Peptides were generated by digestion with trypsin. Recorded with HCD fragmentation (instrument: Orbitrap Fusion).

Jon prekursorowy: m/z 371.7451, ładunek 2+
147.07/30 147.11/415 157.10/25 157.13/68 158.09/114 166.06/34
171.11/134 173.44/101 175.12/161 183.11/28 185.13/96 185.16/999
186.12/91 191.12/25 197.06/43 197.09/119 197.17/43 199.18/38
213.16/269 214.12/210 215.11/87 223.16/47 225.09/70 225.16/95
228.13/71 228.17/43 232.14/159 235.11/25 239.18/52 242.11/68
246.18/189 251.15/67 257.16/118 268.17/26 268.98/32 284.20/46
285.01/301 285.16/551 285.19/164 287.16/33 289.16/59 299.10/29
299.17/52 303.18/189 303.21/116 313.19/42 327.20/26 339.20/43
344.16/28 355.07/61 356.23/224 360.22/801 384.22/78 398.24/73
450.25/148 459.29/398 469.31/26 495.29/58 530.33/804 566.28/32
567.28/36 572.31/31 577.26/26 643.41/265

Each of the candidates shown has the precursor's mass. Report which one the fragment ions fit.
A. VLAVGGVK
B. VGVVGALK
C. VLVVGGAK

VLAVGGVK, option A.

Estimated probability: 0.99
Explained peaks: {"147.11": "y1", "157.10": "internal VG", "157.13": "internal LA-CO", "171.11": "internal AV", "185.13": "internal LA", "185.16": "a2", "213.16": "b2", "214.12": "internal VGG", "228.13": "internal AVG", "228.17": "y2-H2O", "246.18": "y2", "284.20": "b3", "285.16": "internal AVGG", "285.19": "y3-H2O", "303.21": "y3", "360.22": "y4", "459.29": "y5", "530.33": "y6", "643.41": "y7"}